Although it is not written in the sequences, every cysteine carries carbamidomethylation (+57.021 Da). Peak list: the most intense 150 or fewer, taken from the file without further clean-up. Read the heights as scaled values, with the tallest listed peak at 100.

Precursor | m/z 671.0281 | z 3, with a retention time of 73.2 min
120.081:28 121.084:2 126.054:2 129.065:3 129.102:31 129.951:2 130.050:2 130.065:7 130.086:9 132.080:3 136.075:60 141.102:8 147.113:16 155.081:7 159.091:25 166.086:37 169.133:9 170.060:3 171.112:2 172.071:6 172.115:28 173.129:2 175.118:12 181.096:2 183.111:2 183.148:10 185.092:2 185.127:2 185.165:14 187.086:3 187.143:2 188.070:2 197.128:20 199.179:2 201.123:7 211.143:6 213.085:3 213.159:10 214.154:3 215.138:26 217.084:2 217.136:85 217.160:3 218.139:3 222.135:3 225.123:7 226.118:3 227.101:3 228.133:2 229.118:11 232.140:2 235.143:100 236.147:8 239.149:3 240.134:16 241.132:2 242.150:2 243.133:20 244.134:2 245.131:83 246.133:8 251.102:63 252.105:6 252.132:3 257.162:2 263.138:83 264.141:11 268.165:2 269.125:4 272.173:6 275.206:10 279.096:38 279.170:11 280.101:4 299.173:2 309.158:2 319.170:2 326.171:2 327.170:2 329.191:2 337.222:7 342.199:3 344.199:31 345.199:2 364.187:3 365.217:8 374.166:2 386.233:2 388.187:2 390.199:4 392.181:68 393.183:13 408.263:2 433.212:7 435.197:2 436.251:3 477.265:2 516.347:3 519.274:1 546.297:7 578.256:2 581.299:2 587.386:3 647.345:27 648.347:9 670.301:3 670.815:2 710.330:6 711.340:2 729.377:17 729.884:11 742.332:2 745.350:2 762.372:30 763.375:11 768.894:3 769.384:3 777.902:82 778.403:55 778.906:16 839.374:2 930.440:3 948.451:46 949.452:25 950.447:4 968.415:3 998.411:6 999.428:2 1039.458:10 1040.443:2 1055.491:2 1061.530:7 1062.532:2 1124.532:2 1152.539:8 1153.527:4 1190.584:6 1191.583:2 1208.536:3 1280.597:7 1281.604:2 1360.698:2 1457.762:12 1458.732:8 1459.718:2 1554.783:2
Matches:
1. MLVIPPGLSEEEEALQKK [0.99]
Modified residues: none | Molecular formula: C89H151N21O29S | Backbone bonds with an ion: 10 of 17 | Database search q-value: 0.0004 | Protein: Negative elongation factor E (Nelfe, P19426) | Neutral mass: 2010.062 Da | Residues whose order the peaks leave open: M1-L2, G7-L8, S9-E13, L15-Q16
Fragment ions: 129.102 y1-H2O, 130.086 y1-NH3, 147.113 y1, 217.136 a2, 218.139 a2 M+1, 245.131 b2, 246.133 b2 M+1, 252.132 PPG internal, 268.165 PGL internal, 275.206 y2, 344.199 b3, 345.199 b3 M+1, 365.217 IPPG internal, 516.347 y4, 587.386 y5, 729.377 y13^2, 729.884 y13^2 M+1, 768.894 y14-H2O^2, 769.384 y14-NH3^2, 777.902 y14^2, 778.403 y14^2 M+1, 778.906 y14^2 M+2, 1190.584 y10, 1191.583 y10 M+1, 1360.698 y12, 1554.783 y14

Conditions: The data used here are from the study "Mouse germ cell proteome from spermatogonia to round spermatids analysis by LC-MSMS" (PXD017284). Species sampled: Mus musculus. The sample: material: male germ cells; fraction: fraction 2. Digested with trypsin. The peptide ions were fragmented by HCD; the mass spectrometer was Q Exactive HF.